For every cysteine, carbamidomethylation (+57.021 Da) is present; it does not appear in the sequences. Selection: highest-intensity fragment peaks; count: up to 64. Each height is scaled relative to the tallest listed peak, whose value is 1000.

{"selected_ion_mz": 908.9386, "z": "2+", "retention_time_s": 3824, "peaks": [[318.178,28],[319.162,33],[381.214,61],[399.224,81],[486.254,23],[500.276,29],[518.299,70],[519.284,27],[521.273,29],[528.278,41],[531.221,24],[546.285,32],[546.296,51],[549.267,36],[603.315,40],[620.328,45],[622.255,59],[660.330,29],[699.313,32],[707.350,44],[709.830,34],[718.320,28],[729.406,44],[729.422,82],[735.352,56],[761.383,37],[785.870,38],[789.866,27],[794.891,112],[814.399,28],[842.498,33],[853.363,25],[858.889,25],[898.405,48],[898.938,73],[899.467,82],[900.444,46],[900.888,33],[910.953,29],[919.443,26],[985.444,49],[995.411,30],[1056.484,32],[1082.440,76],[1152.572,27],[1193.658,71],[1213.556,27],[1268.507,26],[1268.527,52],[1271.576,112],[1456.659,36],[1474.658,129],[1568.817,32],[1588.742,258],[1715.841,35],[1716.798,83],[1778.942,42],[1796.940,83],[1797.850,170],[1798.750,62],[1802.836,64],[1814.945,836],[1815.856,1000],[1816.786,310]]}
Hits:
#1 EVIGFGGTASYDSTLN[+0.9840]GK: 90%
Chemical formula: C79H121N19O30
Monoisotopic mass: 1815.8527 Da
Explained intensity: 24%
Cleavages seen: 11 of 17
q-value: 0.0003
Order taken from the database: E1-V2, I3-G4, S13-L15, N16-K18
Annotation: 319.162: y3 | 381.214: b4-H2O | 399.224: b4 | 518.299: a5 | 528.278: b5-H2O | 546.296: b5 | 603.315: b6 | 620.328: y6 | 660.330: b7 | 709.830: y14++ | 718.320: y7-NH3 | 735.352: y7 | 761.383: b8 | 785.870: y16-H2O++ | 794.891: y16++ | 814.399: b9-H2O | 898.405: y8 | 919.443: b10 | 985.444: y9 | 1056.484: y10 | 1271.576: y13 | 1588.742: y16

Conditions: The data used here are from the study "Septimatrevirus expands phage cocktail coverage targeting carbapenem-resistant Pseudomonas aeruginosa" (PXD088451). Proteins were proteolysed with trypsin. The experiment used timsTOF HT as its mass spectrometer.